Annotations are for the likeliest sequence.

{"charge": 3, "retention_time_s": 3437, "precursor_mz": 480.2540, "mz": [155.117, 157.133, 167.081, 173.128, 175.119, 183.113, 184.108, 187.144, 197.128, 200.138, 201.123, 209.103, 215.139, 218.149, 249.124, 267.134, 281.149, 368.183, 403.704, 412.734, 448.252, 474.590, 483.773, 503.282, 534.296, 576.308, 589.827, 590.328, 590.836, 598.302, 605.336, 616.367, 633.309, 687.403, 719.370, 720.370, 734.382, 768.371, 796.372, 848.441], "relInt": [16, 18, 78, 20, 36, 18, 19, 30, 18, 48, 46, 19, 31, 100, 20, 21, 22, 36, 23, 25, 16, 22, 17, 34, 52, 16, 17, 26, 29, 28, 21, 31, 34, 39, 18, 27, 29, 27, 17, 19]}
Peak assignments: 218.149 -> y(2), 503.282 -> y(5), 616.367 -> y(6), 687.403 -> y(7), 412.734 -> y(8)++, 448.252 -> y(9)++, 483.773 -> y(10)++, 534.296 -> y(11)++, 590.836 -> y(12)++, 200.138 -> y(2)-H2O, 201.123 -> y(2)-NH3
Top candidate: (-17.03)-QM(+15.99)LTAAHALAVDAK
Assignment confidence: 90%
Other contenders: none
Mods: cyclisation to pyroglutamate on the N-terminus and oxidation on M2
Elemental formula: C62H103N17O20S
Intensity explained: 38%
Observed mass: 1437.740 Da

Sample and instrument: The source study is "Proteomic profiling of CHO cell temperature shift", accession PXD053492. Taxon: Cricetulus griseus. Proteolytic enzyme: trypsin. How were the spectra acquired? On Orbitrap Eclipse, using HCD.